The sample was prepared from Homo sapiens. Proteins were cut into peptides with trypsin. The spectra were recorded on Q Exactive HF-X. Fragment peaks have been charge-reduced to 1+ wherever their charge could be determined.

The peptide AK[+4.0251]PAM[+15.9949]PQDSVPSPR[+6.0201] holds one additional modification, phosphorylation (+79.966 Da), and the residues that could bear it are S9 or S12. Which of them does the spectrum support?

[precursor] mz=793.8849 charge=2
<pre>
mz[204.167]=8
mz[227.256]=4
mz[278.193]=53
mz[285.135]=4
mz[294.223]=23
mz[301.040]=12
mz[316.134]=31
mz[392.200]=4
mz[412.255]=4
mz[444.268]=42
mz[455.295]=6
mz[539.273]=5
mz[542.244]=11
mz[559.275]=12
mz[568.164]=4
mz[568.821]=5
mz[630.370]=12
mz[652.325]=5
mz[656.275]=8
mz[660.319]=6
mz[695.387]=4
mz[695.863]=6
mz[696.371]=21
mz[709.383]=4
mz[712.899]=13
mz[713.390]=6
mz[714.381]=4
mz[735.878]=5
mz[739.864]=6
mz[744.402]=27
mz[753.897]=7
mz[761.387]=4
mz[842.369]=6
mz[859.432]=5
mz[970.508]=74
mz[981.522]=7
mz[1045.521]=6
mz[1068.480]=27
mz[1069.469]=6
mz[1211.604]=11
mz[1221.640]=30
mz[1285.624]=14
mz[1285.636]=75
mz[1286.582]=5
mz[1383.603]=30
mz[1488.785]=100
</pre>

The modification resides on S12; written in full, AK[+4.0251]PAM[+15.9949]PQDSVPS[+79.9663]PR[+6.0201]. Take y4 at 542.244 and b10 at 1045.521: this evidence fits S12 and not S9.

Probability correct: 99%
Ion assignments: b2 at 204.17, y2 at 278.19, int(PAM[+15.9949]) at 316.13, y4-H3PO4 at 444.27, b5-CH4SO at 455.30, y4 at 542.24, y10-H3PO4²⁺ at 559.28, y6-H3PO4 at 630.37, int(PAM[+15.9949]PQD) at 656.28, y13-H3PO4²⁺ at 709.38, b7 at 744.40, b8 at 859.43, y9-H3PO4 at 970.51, b10 at 1045.52, y9 at 1068.48, b12-H3PO4 at 1211.60, y12-H3PO4 at 1285.62, y12 at 1383.60